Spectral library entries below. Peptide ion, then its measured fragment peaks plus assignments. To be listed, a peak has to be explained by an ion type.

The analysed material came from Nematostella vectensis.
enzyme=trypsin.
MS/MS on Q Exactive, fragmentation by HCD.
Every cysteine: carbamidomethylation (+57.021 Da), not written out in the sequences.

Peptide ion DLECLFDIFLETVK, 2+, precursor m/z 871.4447
120.081   139 "imm(F)"
129.103   48 "y1-H2O"
130.086   25 "y1-NH3"
133.043   142 "imm(C(cam))"
147.113   118 "y1"
201.124   1000 "a2"
229.119   664 "b2"
243.136   63 "int(LE)"
246.128   204 "int(CL-CO)"
272.070   52 "int(EC-H2O)"
274.123   45 "int(CL)"
290.080   210 "int(EC)"
347.230   249 "y3"
358.163   294 "b3"
376.189   127 "int(LFD)"
385.155   112 "int(LEC-H2O)"
403.168   106 "int(LEC)"
421.191   29 "int(CLF)"
476.275   188 "y4"
500.178   40 "b4-H2O"
518.193   169 "b4"
536.219   39 "int(CLFD)"
589.358   176 "y5"
631.278   115 "b5"
736.428   272 "y6"
849.514   153 "y7"
964.535   390 "y8"
1111.608   771 "y9"
1384.735   227 "y11"
Chance of being right: 99%

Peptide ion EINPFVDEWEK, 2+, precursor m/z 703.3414
102.056   220 "a1"
120.082   926 "imm(F)"
129.103   718 "y1-H2O"
130.087   105 "y1-NH3"
147.113   206 "y1"
159.092   277 "imm(W)"
215.140   1000 "a2"
225.124   262 "b2-H2O"
243.135   327 "b2"
339.168   282 "b3-H2O"
344.200   105 "int(PFV)"
357.177   125 "b3"
459.228   84 "int(PFVD)"
462.236   117 "y3"
525.254   419 "y8^2+"
573.272   92 "y4-H2O"
591.281   140 "y4"
706.307   395 "y5"
805.373   375 "y6"
952.446   175 "y7"
1049.498   822 "y8"
1163.538   283 "y9"
Chance of being right: 99%

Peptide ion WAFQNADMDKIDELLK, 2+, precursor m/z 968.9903
147.113   404 "y1"
159.092   493 "imm(W)"
201.123   148 "int(ID-CO)"
215.140   138 "int(EL-CO)"
229.119   212 "int(ID)"
230.130   376 "a2"
243.110   83 "int(QN)"
243.135   86 "int(EL)"
258.125   1000 "b2"
260.198   494 "y2"
276.135   324 "int(FQ)"
358.161   102 "int(IDE)"
373.283   202 "y3"
405.194   237 "b3"
502.327   292 "y4"
533.255   145 "b4"
600.322   76 "y5-NH3"
617.352   241 "y5"
630.269   100 "b5-NH3"
647.295   99 "b5"
701.305   89 "b6-NH3"
718.326   103 "b6"
730.445   172 "y6"
758.376   186 "y13-NH3^2+"
766.883   134 "y13^2+"
840.426   600 "y14^2+"
858.535   171 "y7"
875.943   235 "y15^2+"
959.970   99 "parent-H2O^2+"
960.466   396 "parent-NH3^2+"
973.555   129 "y8"
1104.601   259 "y9"
1219.628   356 "y10"
1290.671   364 "y11"
1320.609   100 "b11"
1387.673   140 "y12-NH3"
1404.710   592 "y12"
1435.635   137 "b12"
1515.727   160 "y13-NH3"
1532.770   142 "y13"
1677.761   114 "b14"
1679.824   107 "y14"
Chance of being right: 90%